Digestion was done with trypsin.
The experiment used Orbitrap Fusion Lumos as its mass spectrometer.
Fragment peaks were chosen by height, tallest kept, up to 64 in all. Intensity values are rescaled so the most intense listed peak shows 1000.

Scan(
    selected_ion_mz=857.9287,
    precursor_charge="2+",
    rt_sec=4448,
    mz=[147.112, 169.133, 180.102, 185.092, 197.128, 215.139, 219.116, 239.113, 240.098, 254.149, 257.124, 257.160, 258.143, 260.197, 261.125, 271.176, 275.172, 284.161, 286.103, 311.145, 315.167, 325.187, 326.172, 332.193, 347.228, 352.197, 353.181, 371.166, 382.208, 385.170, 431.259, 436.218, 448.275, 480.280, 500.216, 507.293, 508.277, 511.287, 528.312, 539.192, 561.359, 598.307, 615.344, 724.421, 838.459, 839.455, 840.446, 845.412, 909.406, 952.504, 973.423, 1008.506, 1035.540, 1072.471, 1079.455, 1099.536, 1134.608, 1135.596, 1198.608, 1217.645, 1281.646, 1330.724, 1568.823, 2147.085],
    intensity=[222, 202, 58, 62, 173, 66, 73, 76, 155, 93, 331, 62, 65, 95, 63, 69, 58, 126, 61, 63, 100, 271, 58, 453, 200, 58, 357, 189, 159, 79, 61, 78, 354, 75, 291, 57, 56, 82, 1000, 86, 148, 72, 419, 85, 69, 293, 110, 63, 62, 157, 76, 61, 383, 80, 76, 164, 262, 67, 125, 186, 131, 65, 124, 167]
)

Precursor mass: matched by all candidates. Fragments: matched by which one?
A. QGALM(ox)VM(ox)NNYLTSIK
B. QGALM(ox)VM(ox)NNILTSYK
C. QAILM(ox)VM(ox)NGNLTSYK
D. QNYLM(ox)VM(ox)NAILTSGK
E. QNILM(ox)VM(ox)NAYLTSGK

It is A, QGALM(ox)VM(ox)NNYLTSIK. The matched b and y ions number 11 for A, 7 for B, 1 for C, 1 for D and 2 for E.

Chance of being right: 99%
Assignments:
y1 147.112
y2 260.197
y3 347.228
y4 448.275
y5 561.359
y6 724.421
y7 838.459
y8 952.504
y9 1099.536
y10 1198.608
b3 257.124
y9-CH4SO 1035.540
y10-CH4SO 1134.608
y11-CH4SO 1281.646
b3-H2O 239.113
b3-NH3 240.098
b4-H2O 352.197
b4-NH3 353.181
b5-NH3 500.216
b9-H2O 973.423
internal M(ox)NNY 539.192